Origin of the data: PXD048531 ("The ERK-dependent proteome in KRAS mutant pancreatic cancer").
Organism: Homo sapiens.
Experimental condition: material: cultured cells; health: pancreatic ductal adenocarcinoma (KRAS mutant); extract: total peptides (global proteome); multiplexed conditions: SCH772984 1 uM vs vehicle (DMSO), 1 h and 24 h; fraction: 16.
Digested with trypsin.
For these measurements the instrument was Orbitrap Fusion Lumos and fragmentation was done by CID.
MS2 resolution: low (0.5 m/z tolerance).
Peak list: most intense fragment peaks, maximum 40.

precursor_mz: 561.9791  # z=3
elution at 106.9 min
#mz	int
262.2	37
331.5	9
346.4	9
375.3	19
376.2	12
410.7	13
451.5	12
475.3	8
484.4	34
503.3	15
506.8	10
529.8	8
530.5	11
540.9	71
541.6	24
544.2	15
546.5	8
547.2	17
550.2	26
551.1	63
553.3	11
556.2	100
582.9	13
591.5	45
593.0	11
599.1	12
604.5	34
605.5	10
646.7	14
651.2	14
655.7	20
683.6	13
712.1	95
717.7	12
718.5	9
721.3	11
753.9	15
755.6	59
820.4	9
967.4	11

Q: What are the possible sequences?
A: [TMTpro]-DSALEFLTQLSR 99%

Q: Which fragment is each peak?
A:
mz,ion
556.2,p-H2O 3+
712.1,b10 2+
540.9,b7 2+
755.6,b11 2+
591.5,b8 2+
262.2,y2
604.5,y5
484.4,b6 2+
655.7,b9 2+
375.3,y3
503.3,y4
646.7,b9-H2O 2+
967.4,b6
605.5,y5 M+1
820.4,b5
475.3,b6-H2O 2+

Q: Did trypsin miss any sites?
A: There are none.

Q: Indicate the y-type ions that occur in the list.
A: y2, y3, y4 and y5.

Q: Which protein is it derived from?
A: Integrator complex assembly factor BRAT1 (BRAT1, Q6PJG6), residues 518 to 529.